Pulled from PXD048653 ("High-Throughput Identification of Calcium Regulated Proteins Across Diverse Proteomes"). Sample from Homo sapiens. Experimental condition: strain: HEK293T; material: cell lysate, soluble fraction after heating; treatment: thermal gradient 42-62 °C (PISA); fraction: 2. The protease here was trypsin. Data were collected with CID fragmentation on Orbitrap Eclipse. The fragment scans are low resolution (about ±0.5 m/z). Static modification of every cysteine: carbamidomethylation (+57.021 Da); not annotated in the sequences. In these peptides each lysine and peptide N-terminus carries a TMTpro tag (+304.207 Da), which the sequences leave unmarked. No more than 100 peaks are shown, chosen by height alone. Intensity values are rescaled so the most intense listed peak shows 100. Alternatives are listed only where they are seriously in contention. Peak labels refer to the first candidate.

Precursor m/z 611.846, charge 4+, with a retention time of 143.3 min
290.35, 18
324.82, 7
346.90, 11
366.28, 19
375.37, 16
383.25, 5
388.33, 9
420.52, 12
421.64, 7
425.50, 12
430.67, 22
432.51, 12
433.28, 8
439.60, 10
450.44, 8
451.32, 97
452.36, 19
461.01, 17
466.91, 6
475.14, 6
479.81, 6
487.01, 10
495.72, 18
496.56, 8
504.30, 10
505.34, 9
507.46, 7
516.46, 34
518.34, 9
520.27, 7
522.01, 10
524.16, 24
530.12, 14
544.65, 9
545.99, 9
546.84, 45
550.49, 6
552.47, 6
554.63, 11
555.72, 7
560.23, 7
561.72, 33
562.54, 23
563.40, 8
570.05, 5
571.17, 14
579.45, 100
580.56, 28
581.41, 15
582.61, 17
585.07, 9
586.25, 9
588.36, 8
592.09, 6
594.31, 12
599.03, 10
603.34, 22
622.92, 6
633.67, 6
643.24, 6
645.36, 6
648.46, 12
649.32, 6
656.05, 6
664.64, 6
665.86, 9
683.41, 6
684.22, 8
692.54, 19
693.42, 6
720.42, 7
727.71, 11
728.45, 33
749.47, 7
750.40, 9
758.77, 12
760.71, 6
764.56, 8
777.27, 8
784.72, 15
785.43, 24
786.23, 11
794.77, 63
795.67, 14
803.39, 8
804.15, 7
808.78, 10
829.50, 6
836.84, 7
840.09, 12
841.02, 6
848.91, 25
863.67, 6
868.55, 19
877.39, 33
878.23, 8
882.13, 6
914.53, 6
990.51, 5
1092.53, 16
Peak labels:
579.45,y2
451.32,y1
794.77,b12-H2O^2
877.39,b5 or b13^2
580.56,y2 M+1
848.91,y12^2
603.34,b8^2
692.54,y3
452.36,y1 M+1
290.35,y2^2
784.72,y11^2
648.46,b3
420.52,y4^2
346.90,y3^2
520.27,b2
749.47,b4
693.42,y3 M+1
649.32,b3 M+1
990.51,b6
Ranking:
1) SQQTQLNTDLTAFLQK (99%)
Mods: only the fixed ones
Calculated mass: 2443.3568 Da
Matched intensity: 36%
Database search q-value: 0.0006
Precursor neutral mass: 2443.355 Da
Order taken from the database: S1-Q2, N7-T8, D9-A12